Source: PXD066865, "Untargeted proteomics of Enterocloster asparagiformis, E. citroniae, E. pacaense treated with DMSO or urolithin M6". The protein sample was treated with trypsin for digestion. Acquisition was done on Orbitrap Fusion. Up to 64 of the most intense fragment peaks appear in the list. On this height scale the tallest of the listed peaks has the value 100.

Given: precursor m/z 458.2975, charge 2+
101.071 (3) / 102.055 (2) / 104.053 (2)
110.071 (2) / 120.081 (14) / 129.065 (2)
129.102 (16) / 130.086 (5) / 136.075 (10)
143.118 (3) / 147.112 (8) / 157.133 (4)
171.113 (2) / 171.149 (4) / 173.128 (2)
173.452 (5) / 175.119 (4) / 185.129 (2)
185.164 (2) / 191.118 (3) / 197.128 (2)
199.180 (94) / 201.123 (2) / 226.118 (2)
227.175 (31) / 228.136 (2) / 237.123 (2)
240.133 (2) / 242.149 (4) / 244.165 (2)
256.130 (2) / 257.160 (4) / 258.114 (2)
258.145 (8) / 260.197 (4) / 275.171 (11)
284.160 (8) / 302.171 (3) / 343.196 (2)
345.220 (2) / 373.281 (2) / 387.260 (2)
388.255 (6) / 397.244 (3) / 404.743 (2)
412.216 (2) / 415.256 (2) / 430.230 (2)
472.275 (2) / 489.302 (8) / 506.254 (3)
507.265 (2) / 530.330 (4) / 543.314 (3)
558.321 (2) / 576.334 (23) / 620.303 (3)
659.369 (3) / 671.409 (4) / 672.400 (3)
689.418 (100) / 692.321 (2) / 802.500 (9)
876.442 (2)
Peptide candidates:
  LILSTLQK [99%]
Modifications: none
Theoretical neutral mass: 914.5801 Da
Error: +0.4 ppm
Intensity explained: 76%
Backbone bonds with an ion: 7 of 7
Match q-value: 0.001
Protein: Methionyl-tRNA formyltransferase (fmt, C0D9B3)
Position in protein: 175-182
Organism: [Clostridium] asparagiforme
Precursor neutral mass: 914.580 Da
Order taken from the database: none
Fragment annotation: y1 = 147.11, y2 = 275.17, y3 = 388.26, y4 = 489.30, y5 = 576.33, y6 = 689.42, y7 = 802.50, b2 = 227.18, y1-H2O = 129.10, y1-NH3 = 130.09, y2-H2O = 257.16, y2-NH3 = 258.15, y4-NH3 = 472.28, y5-H2O = 558.32, y6-H2O = 671.41, a2 = 199.18, internal LS-CO = 173.13, internal LS = 201.12, internal LQ = 242.15, internal LST-H2O = 284.16, internal LST = 302.17, internal TLQ = 343.20, internal ILST = 415.26, internal STLQ = 430.23, Imm-Q = 101.07